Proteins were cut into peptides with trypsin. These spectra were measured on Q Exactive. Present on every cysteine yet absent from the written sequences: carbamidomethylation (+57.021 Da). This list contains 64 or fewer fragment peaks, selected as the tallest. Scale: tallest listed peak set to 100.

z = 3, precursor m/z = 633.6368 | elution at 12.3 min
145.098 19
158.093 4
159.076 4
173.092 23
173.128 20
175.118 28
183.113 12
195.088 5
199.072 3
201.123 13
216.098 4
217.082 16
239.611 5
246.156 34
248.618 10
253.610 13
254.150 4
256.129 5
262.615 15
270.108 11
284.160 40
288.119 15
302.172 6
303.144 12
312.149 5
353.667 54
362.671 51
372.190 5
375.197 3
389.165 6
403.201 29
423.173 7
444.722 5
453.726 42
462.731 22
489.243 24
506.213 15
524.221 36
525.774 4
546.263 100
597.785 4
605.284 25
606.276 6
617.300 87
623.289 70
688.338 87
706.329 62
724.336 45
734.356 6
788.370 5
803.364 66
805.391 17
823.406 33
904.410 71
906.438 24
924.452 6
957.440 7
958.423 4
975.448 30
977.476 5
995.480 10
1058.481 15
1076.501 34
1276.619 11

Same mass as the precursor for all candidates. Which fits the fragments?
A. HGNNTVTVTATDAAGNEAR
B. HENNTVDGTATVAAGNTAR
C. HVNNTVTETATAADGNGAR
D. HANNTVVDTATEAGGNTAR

It's A: HGNNTVTVTATDAAGNEAR.

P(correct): 99%
Marked peaks: 145.098 (TA-CO internal) | 158.093 (y1-NH3) | 173.092 (TA internal) | 173.128 (TV-CO internal) | 175.118 (y1) | 183.113 (TV-H2O internal) | 195.088 (b2) | 199.072 (TD-H2O internal) | 201.123 (TV internal) | 216.098 (NT internal) | 217.082 (TD internal) | 246.156 (y2) | 253.610 (b5-H2O 2+) | 262.615 (b5 2+) | 270.108 (ATD-H2O internal) | 284.160 (TVT-H2O internal) | 288.119 (ATD internal) | 302.172 (TVT internal) | 303.144 (b6-H2O 2+) | 312.149 (b6 2+) | 353.667 (b7-H2O 2+) | 362.671 (b7 2+) | 375.197 (y3) | 389.165 (TATD internal) | 403.201 (b8-H2O 2+) | 423.173 (b4) | 453.726 (b9-H2O 2+) | 462.731 (b9 2+) | 489.243 (y4) | 506.213 (b5-H2O) | 524.221 (b5) | 546.263 (y5) | 605.284 (b6-H2O) | 617.300 (y6) | 623.289 (b6) | 688.338 (y7) | 706.329 (b7-H2O) | 724.336 (b7) | 803.364 (y8) | 805.391 (b8-H2O) | 823.406 (b8) | 904.410 (y9) | 906.438 (b9-H2O) | 924.452 (b9) | 957.440 (y10-H2O) | 958.423 (y10-NH3) | 975.448 (y10) | 977.476 (b10-H2O) | 1058.481 (y11-H2O) | 1076.501 (y11) | 1276.619 (y13)